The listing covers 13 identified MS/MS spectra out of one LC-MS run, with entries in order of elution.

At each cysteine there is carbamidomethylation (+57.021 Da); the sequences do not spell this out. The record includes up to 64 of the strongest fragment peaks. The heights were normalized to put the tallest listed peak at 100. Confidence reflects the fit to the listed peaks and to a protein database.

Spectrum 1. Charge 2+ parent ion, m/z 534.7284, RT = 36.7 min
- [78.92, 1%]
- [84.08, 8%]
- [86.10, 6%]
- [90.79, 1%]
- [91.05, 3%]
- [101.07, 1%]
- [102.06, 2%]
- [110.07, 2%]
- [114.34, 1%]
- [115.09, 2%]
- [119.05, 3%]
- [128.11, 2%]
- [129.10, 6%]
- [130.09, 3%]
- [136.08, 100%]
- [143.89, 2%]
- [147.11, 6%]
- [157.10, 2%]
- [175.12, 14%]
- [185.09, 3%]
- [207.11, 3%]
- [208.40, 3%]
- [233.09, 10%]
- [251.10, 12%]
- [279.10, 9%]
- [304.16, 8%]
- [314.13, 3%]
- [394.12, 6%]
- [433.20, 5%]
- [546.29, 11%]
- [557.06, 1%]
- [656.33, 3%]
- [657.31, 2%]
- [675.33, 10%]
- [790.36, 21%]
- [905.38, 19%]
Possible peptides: {"YDDELEER": 0.99}
Explained intensity: 76%
Backbone bonds with an ion: 7 of 7
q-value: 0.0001
Organism: Taeniopygia guttata
Neutral mass: 1067.442 Da
Assignments:
ion	m/z
imm L/I	86.10
imm E	102.06
imm Y	136.08
y1+	175.12
a2+	251.10
b2+	279.10
y2+	304.16
b3+	394.12
y3+	433.20
y4+	546.29
y5-H2O+	657.31
y5+	675.33
y6+	790.36
y7+	905.38

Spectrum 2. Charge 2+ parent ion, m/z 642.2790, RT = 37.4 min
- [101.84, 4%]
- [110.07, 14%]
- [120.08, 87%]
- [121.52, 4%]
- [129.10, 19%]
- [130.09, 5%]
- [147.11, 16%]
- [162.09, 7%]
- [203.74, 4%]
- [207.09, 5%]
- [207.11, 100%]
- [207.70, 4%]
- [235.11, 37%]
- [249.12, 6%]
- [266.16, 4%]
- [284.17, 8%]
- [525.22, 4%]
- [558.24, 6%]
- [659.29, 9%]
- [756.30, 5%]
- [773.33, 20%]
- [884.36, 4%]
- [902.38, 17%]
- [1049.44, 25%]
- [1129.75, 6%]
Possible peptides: {"SFFENTNCHK": 0.99}
Explained intensity: 91%
Backbone bonds with an ion: 7 of 9
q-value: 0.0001
Organism: Taeniopygia guttata
Neutral mass: 1282.543 Da
Assignments:
ion	m/z
imm H	110.07
imm F	120.08
y1-H2O+	129.10
y1-NH3+	130.09
y1+	147.11
a2+	207.11
b2+	235.11
y2-H2O+	266.16
y2+	284.17
y8++	525.22
y4+	558.24
y5+	659.29
y6-NH3+	756.30
y6+	773.33
y7-H2O+	884.36
y7+	902.38
y8+	1049.44

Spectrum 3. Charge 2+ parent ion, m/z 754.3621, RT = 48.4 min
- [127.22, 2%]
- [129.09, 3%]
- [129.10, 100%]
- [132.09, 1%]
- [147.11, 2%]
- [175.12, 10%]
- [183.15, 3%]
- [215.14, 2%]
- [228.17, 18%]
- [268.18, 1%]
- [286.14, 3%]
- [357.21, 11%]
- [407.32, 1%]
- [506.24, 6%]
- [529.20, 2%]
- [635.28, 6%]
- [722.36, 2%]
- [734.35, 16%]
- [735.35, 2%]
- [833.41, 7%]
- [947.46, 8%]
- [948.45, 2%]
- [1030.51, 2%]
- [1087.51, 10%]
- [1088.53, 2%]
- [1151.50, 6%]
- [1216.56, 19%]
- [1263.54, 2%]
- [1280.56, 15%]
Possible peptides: {"VKEGM[+15.9949]NVVEAMER": 0.99}
Explained intensity: 48%
Backbone bonds with an ion: 8 of 12
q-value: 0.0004
Neutral mass: 1506.710 Da
Assignments:
ion	m/z
y1+	175.12
b2+	228.17
b3+	357.21
y4+	506.24
y5+	635.28
prec-CH4SO++	722.36
y6+	734.35
y7+	833.41
y8+	947.46
y10+	1151.50
y11-CH4SO+	1216.56
y11-NH3+	1263.54
y11+	1280.56

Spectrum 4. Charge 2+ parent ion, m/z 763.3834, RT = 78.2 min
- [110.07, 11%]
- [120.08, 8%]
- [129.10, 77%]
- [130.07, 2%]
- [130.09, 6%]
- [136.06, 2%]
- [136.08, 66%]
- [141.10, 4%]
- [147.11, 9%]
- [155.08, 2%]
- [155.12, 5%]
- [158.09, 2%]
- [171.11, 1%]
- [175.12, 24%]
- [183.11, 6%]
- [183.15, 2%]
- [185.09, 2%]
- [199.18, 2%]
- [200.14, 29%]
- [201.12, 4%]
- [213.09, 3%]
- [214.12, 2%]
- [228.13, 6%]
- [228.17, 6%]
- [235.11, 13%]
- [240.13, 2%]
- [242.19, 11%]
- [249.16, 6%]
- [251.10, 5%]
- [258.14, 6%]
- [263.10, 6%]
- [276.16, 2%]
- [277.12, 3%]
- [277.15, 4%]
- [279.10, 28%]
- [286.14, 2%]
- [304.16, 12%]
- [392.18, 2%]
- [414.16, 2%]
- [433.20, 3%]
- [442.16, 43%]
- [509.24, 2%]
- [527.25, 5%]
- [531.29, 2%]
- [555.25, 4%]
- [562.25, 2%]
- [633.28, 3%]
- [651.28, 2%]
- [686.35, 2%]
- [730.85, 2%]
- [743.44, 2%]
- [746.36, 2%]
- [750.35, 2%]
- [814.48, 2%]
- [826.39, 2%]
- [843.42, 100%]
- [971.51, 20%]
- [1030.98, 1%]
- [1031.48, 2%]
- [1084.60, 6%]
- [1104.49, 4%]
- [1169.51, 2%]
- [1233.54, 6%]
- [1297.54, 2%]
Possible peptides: {"YDYLKPIAEEER": 0.99}
Explained intensity: 58%
Backbone bonds with an ion: 10 of 11
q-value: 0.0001
Neutral mass: 1524.752 Da
Assignments:
ion	m/z
imm Y	136.08
y1-NH3+	158.09
y1+	175.12
int LK	242.19
int YL-CO	249.16
a2+	251.10
int YL	277.15
b2+	279.10
y2+	304.16
int DYL	392.18
a3+	414.16
y3+	433.20
b3+	442.16
a4+	527.25
b4+	555.25
y4+	562.25
y5+	633.28
y6+	746.36
y7-NH3+	826.39
y7+	843.42
y8+	971.51
y9+	1084.60

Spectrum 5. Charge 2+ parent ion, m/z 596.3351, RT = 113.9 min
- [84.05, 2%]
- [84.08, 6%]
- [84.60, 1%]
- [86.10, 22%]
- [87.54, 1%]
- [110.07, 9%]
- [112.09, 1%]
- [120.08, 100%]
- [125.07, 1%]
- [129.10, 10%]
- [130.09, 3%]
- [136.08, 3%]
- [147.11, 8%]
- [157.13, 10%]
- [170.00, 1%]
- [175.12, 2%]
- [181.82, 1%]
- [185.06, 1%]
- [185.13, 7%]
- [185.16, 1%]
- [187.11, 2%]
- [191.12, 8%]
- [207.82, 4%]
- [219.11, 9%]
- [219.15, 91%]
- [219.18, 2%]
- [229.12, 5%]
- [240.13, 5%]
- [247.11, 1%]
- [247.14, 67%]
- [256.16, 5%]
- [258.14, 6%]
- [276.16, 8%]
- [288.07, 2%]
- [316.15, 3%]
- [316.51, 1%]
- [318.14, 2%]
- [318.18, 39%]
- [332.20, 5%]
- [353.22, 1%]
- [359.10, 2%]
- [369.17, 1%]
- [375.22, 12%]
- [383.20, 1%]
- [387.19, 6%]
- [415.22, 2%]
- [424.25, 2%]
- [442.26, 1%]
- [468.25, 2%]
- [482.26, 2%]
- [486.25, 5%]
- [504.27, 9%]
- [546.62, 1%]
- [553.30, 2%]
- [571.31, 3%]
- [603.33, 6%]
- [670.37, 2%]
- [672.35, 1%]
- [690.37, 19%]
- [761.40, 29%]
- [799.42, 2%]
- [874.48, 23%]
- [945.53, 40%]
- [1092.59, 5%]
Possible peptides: {"VFALASVEVEK": 0.99}
Explained intensity: 90%
Backbone bonds with an ion: 10 of 10
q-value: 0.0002
Organism: Taeniopygia guttata
Neutral mass: 1190.656 Da
Assignments:
ion	m/z
imm E-H2O	84.05
imm K-NH3	84.08
imm L/I	86.10
imm F	120.08
y1-H2O+	129.10
y1-NH3+	130.09
y1+	147.11
int AL-CO	157.13
int AL	185.13
int SV	187.11
int FA-CO	191.12
int FA	219.11
a2+	219.15
int VE	229.12
b2+	247.14
int ALA	256.16
y2-H2O+	258.14
y2+	276.16
int SVE	316.15
b3+	318.18
int FAL	332.20
y3+	375.22
int ASVE	387.19
int SVEV	415.22
y4-H2O+	486.25
y4+	504.27
y5+	603.33
y6-H2O+	672.35
y6+	690.37
y7+	761.40
y8+	874.48
y9+	945.53
y10+	1092.59

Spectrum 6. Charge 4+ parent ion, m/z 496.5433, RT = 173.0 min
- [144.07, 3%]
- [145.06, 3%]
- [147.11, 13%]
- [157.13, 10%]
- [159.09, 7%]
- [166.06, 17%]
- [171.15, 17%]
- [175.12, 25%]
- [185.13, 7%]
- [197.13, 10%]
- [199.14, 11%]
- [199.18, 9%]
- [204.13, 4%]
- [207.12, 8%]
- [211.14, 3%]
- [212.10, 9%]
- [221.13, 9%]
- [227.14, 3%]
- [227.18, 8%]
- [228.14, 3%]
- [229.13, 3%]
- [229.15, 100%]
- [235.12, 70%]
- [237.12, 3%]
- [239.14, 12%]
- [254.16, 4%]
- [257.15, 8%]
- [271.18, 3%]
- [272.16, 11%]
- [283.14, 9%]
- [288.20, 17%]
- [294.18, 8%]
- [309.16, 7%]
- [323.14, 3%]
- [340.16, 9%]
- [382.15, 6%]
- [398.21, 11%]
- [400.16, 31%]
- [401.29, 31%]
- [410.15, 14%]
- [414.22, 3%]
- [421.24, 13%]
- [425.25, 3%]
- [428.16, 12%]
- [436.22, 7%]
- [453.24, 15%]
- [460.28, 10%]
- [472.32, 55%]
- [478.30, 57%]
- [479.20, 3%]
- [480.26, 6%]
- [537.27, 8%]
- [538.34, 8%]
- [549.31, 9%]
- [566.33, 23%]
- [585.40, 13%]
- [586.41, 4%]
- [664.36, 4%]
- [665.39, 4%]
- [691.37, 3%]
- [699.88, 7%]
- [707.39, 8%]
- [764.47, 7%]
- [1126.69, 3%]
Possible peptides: {"GSPRPPKPPNLDAALALLR": 0.99}
Explained intensity: 30%
Backbone bonds with an ion: 9 of 18
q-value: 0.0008
Organism: Taeniopygia guttata
Neutral mass: 1982.144 Da
Assignments:
ion	m/z
b2+	145.06
y1+	175.12
y2-NH3+	271.18
y2+	288.20
int PPN	309.16
b4+	398.21
y3+	401.29
y4+	472.32
y9++	478.30
int PPNLD	537.27
y5+	585.40
b13++	664.36
b14-NH3++	691.37
b14++	699.88

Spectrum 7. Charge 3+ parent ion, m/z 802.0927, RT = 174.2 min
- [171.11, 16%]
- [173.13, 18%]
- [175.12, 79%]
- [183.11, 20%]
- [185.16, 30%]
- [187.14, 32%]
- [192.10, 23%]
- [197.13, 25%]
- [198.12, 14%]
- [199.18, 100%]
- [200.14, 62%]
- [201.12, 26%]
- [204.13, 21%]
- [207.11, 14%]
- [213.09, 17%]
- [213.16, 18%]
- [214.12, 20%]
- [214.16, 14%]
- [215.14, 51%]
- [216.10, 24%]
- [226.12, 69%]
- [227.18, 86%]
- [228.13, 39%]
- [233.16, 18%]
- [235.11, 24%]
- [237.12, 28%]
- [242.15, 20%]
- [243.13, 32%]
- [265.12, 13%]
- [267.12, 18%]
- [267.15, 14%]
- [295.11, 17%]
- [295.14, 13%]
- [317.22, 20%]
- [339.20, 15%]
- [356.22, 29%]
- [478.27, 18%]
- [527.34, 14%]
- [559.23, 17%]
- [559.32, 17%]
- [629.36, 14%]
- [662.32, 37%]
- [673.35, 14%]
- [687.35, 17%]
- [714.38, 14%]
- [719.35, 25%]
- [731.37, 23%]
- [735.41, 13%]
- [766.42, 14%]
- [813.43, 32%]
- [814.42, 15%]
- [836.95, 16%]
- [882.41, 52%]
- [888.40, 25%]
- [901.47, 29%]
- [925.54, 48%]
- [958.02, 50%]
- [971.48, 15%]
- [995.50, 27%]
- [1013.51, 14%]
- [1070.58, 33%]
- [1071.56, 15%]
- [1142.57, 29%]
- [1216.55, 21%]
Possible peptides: {"YTPQLEYNDVALLELDRPVR": 0.90}
Explained intensity: 15%
Backbone bonds with an ion: 6 of 19
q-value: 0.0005
Organism: Taeniopygia guttata
Neutral mass: 2403.256 Da
Assignments:
ion	m/z
y1+	175.12
a2+	237.12
b2+	265.12
y4+	527.34
y14++	836.95
y15++	901.47
y16++	958.02
y18++	1070.58

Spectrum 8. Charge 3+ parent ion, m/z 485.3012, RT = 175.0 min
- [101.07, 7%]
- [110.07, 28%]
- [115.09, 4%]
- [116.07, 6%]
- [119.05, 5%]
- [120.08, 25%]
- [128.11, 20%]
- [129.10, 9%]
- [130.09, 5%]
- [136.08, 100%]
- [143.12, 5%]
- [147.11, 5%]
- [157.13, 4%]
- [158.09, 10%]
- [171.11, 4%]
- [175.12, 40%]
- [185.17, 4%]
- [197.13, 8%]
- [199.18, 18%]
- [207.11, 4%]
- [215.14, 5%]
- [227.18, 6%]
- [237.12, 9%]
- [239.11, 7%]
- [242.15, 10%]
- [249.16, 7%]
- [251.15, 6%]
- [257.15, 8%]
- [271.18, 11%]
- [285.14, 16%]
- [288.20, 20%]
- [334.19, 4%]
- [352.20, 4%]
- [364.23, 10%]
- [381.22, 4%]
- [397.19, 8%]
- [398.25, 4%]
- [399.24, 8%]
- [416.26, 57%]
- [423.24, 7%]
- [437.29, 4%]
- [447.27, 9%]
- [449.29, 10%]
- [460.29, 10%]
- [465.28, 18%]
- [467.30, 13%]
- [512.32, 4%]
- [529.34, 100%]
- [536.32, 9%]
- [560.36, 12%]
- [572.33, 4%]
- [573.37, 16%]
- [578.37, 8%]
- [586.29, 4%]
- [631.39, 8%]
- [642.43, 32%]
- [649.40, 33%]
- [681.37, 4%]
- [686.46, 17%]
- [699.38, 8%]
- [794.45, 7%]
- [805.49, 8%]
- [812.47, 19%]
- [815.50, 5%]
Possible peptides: {"IIHTIAYLLQLR": 0.99}
Explained intensity: 71%
Backbone bonds with an ion: 10 of 11
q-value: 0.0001
Organism: Taeniopygia guttata
Neutral mass: 1452.882 Da
Assignments:
ion	m/z
imm Q	101.07
imm H	110.07
imm Y	136.08
y1-NH3+	158.09
y1+	175.12
int TI-H2O	197.13
a2+	199.18
int TI	215.14
b2+	227.18
int HT	239.11
int LQ	242.15
int IH	251.15
y2-NH3+	271.18
y2+	288.20
int IHT-H2O	334.19
int IHT	352.20
b3+	364.23
y3-NH3+	399.24
y3+	416.26
int HTIA	423.24
a4+	437.29
b4-H2O+	447.27
b4+	465.28
y4-NH3+	512.32
y4+	529.34
b5-H2O+	560.36
b5+	578.37
b6-H2O+	631.39
y5+	642.43
b6+	649.40
b7-H2O+	794.45
y6+	805.49
b7+	812.47

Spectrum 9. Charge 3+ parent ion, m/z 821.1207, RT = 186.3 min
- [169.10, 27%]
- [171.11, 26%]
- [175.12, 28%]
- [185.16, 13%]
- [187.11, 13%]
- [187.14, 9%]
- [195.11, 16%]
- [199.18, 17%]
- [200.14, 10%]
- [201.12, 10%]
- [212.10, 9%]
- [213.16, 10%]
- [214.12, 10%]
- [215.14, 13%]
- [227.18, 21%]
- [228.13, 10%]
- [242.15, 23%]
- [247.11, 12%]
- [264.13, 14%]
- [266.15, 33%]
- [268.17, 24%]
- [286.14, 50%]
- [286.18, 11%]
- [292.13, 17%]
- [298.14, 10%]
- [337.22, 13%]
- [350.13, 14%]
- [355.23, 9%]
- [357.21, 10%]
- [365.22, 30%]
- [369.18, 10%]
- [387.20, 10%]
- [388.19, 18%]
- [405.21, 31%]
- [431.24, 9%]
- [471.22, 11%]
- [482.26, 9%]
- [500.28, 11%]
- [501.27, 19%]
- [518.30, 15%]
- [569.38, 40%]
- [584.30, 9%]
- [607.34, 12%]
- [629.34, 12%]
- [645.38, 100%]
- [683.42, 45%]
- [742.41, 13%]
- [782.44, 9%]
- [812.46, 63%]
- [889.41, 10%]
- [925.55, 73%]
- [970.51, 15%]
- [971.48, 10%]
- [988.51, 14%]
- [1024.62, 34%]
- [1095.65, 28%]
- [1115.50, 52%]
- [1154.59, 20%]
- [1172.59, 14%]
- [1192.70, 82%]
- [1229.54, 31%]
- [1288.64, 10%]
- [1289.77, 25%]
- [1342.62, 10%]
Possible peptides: {"QYLLQLNDPSPPAVIENPALIR": 0.99}
Explained intensity: 73%
Backbone bonds with an ion: 13 of 21
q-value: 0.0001
Neutral mass: 2460.340 Da
Assignments:
ion	m/z
int PA	169.10
int AV	171.11
y1+	175.12
int VI-CO	185.16
int PP	195.11
int LL-CO	199.18
int LN-CO	200.14
int NP	212.10
int VI	213.16
int LL	227.18
int LN	228.13
int LQ	242.15
a2+	264.13
int PPA	266.15
int PAV	268.17
b2+	292.13
int LLQ	355.23
int PPAV	365.22
b3-NH3+	388.19
b3+	405.21
int QLND	471.22
b4-NH3+	501.27
b4+	518.30
y5+	569.38
int PPAVIE	607.34
b5-NH3+	629.34
y12++	645.38
y6+	683.42
b6-NH3+	742.41
y7+	812.46
y8+	925.55
b8-NH3+	971.48
b8+	988.51
y9+	1024.62
y10+	1095.65
b10-H2O+	1154.59
b10+	1172.59
y11+	1192.70
y12+	1289.77

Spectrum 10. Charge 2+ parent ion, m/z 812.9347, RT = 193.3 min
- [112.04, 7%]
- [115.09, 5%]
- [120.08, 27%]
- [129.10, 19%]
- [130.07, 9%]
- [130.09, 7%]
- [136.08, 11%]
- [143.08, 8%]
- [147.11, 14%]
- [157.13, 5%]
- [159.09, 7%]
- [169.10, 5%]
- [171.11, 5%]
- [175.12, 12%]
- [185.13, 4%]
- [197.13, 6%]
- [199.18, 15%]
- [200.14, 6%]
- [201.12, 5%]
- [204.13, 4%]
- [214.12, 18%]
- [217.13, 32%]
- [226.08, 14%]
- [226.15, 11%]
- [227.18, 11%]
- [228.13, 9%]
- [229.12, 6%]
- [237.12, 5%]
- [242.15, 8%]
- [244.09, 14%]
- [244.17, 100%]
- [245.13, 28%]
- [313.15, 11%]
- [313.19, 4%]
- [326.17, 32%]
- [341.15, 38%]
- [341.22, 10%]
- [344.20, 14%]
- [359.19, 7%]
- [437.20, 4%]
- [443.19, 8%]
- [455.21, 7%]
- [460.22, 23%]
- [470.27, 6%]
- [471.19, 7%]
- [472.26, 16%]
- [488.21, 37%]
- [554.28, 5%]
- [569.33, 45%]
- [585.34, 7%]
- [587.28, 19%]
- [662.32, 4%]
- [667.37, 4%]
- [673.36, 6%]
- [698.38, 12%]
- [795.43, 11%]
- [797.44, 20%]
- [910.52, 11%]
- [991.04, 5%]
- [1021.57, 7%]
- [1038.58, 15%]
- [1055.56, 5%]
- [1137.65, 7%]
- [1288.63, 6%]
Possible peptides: {"[+42.0106]-SNPFVQIVEPLDPK": 0.99}
Explained intensity: 74%
Backbone bonds with an ion: 11 of 13
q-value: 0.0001
Organism: Taeniopygia guttata
Neutral mass: 1623.855 Da
Assignments:
ion	m/z
imm F	120.08
y1-H2O+	129.10
y1-NH3+	130.09
y1+	147.11
int VQ-CO	200.14
int PF-CO	217.13
b2-H2O+	226.08
y2-H2O+	226.15
int VQ	228.13
int QI	242.15
b2+	244.09
y2+	244.17
int PF	245.13
a3+	313.15
int VEP	326.17
b3+	341.15
int VQI	341.22
int PFV	344.20
y3+	359.19
int EPLD	455.21
a4+	460.22
b4-NH3+	471.19
int PFVQ	472.26
b4+	488.21
y5+	569.33
int PFVQI	585.34
b5+	587.28
y6+	698.38
y7+	797.44
y8+	910.52
y9+	1038.58
y10+	1137.65

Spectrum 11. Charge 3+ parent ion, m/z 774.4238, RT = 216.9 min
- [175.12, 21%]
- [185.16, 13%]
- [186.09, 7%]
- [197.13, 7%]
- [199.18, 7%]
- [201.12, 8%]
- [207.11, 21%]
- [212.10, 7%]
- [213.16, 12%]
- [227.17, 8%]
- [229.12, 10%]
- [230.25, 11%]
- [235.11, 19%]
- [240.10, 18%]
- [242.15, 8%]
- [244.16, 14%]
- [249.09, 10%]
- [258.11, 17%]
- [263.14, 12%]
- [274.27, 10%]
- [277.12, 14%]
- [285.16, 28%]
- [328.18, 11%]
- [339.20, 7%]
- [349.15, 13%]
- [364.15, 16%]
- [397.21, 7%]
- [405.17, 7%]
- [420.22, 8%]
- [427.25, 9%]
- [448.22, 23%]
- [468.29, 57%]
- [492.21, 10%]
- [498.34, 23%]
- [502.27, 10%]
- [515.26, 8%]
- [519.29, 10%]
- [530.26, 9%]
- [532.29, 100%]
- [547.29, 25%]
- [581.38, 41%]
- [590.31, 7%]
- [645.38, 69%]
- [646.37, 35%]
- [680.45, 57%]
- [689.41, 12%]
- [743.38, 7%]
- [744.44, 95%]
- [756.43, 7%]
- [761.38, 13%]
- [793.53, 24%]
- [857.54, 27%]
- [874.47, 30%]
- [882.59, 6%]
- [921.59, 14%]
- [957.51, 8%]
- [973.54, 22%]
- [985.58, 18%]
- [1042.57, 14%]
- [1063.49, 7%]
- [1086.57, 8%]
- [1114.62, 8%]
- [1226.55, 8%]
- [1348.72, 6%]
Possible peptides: {"VGQYVVDLVSFEQLVLPM[+15.9949]LR": 0.99}
Explained intensity: 81%
Backbone bonds with an ion: 13 of 19
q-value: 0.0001
Neutral mass: 2320.250 Da
Assignments:
ion	m/z
y1+	175.12
int LV-CO	185.16
int GQ	186.09
int DL-CO	201.12
int SF-CO	207.11
int LV	213.16
int DL	229.12
int SF	235.11
int EQ-H2O	240.10
int QL	242.15
int EQ	258.11
int YV	263.14
int FE	277.12
b3+	285.16
int VDL	328.18
int GQY	349.15
int SFE	364.15
int FEQ	405.17
a4+	420.22
b4+	448.22
y4-CH4SO+	468.29
int SFEQ	492.21
y4-NH3+	515.26
a5+	519.29
b5-NH3+	530.26
y4+	532.29
b5+	547.29
y5-CH4SO+	581.38
y5+	645.38
y6-CH4SO+	680.45
b7-H2O+	743.38
y6+	744.44
b7+	761.38
y7-CH4SO+	793.53
y7+	857.54
b8+	874.47
y8-CH4SO+	921.59
b9+	973.54
y8+	985.58
b10-H2O+	1042.57
y9+	1114.62
y11+	1348.72

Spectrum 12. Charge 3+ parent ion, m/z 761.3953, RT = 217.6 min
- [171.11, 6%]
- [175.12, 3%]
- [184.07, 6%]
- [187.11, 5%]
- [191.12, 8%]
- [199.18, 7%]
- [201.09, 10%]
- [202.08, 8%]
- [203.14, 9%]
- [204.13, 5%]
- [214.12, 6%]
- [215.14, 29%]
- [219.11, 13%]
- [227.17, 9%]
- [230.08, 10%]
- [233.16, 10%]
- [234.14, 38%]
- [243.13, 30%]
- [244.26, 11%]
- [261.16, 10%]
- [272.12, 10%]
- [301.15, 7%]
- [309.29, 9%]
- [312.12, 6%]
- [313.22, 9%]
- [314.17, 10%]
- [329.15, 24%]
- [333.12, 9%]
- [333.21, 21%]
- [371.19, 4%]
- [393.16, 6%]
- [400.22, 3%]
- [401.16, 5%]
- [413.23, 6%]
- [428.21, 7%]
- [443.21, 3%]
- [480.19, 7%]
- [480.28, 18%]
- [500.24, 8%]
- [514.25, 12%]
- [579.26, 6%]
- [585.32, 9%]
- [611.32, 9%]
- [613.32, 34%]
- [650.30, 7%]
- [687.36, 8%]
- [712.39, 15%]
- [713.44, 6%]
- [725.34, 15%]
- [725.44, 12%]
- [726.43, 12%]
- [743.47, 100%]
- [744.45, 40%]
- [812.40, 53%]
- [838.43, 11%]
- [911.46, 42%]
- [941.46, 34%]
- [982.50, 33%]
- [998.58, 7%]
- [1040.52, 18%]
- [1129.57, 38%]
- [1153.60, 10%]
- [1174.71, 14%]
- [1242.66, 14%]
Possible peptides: {"LEAEAVVNDVLFAVSNMFVSK": 0.99}
Explained intensity: 65%
Backbone bonds with an ion: 16 of 20
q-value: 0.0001
Organism: Taeniopygia guttata
Neutral mass: 2281.164 Da
Assignments:
ion	m/z
int AV	171.11
int SN-H2O	184.07
int VS	187.11
int FA-CO	191.12
int EA	201.09
int SN	202.08
int VN	214.12
a2+	215.14
int FA	219.11
int ND	230.08
y2+	234.14
b2+	243.13
int LF	261.16
int AEA	272.12
int VSN	301.15
b3+	314.17
int VND	329.15
int SNM	333.12
y3+	333.21
int NMF	393.16
int EAEA	401.16
int VVND	428.21
b4+	443.21
int SNMF	480.19
y4+	480.28
b5+	514.25
a6+	585.32
y5+	611.32
b6+	613.32
b7+	712.39
y7+	812.40
y8+	911.46
b9+	941.46
y9+	982.50
b10+	1040.52
y10+	1129.57
b11+	1153.60
y11+	1242.66

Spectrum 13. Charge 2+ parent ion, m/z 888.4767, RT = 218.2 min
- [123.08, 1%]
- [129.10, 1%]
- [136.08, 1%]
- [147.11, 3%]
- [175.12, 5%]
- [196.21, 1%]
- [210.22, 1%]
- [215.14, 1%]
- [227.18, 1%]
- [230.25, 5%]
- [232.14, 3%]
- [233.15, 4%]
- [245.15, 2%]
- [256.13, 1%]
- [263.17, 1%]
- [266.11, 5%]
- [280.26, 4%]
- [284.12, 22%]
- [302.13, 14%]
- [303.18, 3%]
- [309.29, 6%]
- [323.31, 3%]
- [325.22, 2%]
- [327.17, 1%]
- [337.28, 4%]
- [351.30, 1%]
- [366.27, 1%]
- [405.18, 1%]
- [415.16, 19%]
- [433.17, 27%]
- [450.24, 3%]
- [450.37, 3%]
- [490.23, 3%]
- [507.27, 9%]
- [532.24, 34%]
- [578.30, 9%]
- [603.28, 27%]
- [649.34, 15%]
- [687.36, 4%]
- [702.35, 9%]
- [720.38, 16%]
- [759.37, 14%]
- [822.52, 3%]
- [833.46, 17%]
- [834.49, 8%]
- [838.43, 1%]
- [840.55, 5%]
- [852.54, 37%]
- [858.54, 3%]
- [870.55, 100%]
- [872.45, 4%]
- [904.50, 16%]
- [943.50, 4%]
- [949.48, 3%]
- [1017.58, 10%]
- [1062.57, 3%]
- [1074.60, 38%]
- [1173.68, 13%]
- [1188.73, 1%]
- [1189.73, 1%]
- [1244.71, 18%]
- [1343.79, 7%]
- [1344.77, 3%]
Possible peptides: {"[+42.0106]-ASTMVAVGLAIAAAGFAGR": 0.99}
Explained intensity: 61%
Backbone bonds with an ion: 16 of 18
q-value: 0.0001
Organism: Taeniopygia guttata
Neutral mass: 1774.939 Da
Assignments:
ion	m/z
y1+	175.12
y2+	232.14
b3-H2O+	284.12
b3+	302.13
y3+	303.18
a4+	405.18
b4-H2O+	415.16
b4+	433.17
y4+	450.24
y5+	507.27
b5+	532.24
y6+	578.30
b6+	603.28
y7+	649.34
b7+	702.35
y8+	720.38
b8+	759.37
y9+	833.46
b9+	872.45
y10+	904.50
b10+	943.50
y11+	1017.58
y12+	1074.60
y13+	1173.68
y14+	1244.71
y15+	1343.79

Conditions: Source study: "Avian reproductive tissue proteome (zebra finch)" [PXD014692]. Species sampled: Taeniopygia guttata. Recorded for this sample: run type: fraction series; extract: RIPA buffer protein extract, SDS-PAGE in-gel tryptic digest. Cleaved with trypsin. MS2 spectra: HCD, acquired on Q Exactive.